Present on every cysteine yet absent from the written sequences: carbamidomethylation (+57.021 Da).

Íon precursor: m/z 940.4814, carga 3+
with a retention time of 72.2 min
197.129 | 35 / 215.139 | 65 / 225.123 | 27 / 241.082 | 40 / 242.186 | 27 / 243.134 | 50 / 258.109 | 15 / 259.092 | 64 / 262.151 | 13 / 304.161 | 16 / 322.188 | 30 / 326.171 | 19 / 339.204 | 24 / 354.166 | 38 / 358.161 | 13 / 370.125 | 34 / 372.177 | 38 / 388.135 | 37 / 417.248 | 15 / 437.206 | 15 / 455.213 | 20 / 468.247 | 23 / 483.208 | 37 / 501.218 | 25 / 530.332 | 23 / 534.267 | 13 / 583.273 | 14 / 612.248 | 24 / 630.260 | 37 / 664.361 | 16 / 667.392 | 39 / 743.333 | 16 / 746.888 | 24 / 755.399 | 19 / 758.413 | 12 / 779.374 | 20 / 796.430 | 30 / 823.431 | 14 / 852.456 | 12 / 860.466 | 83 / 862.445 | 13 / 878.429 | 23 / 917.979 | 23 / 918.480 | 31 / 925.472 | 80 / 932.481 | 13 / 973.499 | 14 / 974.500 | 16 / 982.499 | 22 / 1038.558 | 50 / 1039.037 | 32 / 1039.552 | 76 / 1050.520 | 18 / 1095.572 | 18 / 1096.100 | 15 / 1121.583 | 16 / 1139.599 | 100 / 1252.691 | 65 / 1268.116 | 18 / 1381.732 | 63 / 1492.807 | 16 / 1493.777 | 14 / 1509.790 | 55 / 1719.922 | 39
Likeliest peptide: ELEEEIIEDPIQELTIEEHLIER, confident, 99%
Calculated monoisotopic mass: 2818.4124 Da | Protein: Nucleolar complex protein 3 homolog (NOC3L, Q8WTT2) | Protein positions: 185-207 | Observed mass: 2818.422 Da | Residues whose order the peaks leave open: E1-L2, P10-I11, E22-R23
Fragment matches:
| m/z | ion |
|---|---|
| 215.139 | a2 |
| 225.123 | b2-H2O |
| 241.082 | int. EE-H2O |
| 243.134 | b2 |
| 258.109 | int. QE |
| 259.092 | int. EE |
| 304.161 | y2 |
| 326.171 | int. DPI |
| 339.204 | int. PIQ |
| 354.166 | b3-H2O |
| 358.161 | int. IED |
| 370.125 | int. EEE-H2O |
| 372.177 | b3 |
| 388.135 | int. EEE |
| 417.248 | y3 |
| 455.213 | int. IEDP |
| 468.247 | int. PIQE |
| 483.208 | b4-H2O |
| 501.218 | b4 |
| 530.332 | y4 |
| 612.248 | b5-H2O |
| 630.260 | b5 |
| 667.392 | y5 |
| 746.888 | y12-NH3++ |
| 755.399 | y12++ |
| 796.430 | y6 |
| 860.466 | y14++ |
| 917.979 | y15++ |
| 918.480 | y15++ isotope |
| 925.472 | y7 |
| 973.499 | y16-H2O++ |
| 982.499 | y16++ |
| 1038.558 | y8 |
| 1039.037 | y17++ |
| 1095.572 | y18++ |
| 1121.583 | y9-H2O |
| 1139.599 | y9 |
| 1252.691 | y10 |
| 1381.732 | y11 |
| 1509.790 | y12 |
| 1719.922 | y14 |

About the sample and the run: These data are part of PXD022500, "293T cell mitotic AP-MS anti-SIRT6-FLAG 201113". Origin (species): Homo sapiens. Experimental condition: strain: HEK293T; material: cells; treatment: paclitaxel (mitotic arrest); time: mitosis; medium: DMEM with 10% fetal bovine serum; extract: anti-FLAG immunoprecipitation, in-gel digest. Protein cleavage by trypsin. Note that the data were acquired on Q Exactive HF with HCD fragmentation.